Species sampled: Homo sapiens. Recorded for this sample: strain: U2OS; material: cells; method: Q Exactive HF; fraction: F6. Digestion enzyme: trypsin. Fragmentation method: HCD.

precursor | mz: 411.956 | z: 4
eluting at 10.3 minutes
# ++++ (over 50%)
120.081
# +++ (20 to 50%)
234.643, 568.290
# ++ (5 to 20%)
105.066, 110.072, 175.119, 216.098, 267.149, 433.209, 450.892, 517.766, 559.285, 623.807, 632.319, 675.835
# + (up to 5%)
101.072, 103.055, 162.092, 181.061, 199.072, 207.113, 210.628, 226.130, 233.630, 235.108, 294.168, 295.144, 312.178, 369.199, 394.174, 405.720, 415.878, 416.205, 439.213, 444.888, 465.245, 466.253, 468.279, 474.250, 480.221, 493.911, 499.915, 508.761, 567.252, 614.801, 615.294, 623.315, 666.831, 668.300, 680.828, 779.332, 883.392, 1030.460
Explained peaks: 175.12 y1, 468.28 y3, 234.64 y3^2, 405.72 y6^2, 474.25 y7^2, 517.77 y8^2, 568.29 y9^2, 632.32 y10^2, 675.84 y11^2, 450.89 y11^3, 499.92 y12^3, 295.14 b2, 226.13 y3-NH3^2, 465.25 y7-H2O^2, 508.76 y8-H2O^2, 559.29 y9-H2O^2, 623.32 y10-H2O^2, 623.81 y10-NH3^2, 666.83 y11-H2O^2, 267.15 a2, 207.11 internal FS-CO, 216.10 internal SQ, 235.11 internal FS, 294.17 internal HR, 480.22 internal HLND, 101.07 imm Q, 110.07 imm H, 120.08 imm F
Proposed peptide: FFSQTSHLNDHRR
Chance of being right: 0.99
Calculated monoisotopic mass: 1643.7917 Da; Matched intensity: 83%; Bond coverage: 9 of 12; Source protein: Zinc finger protein interacting with ribonucleoprotein K (ZIK1, Q3SY52); Protein positions: 275-287; Organism: Homo sapiens; Neutral mass: 1643.795 Da; Residues whose order the peaks leave open: L8-D10, H11-R12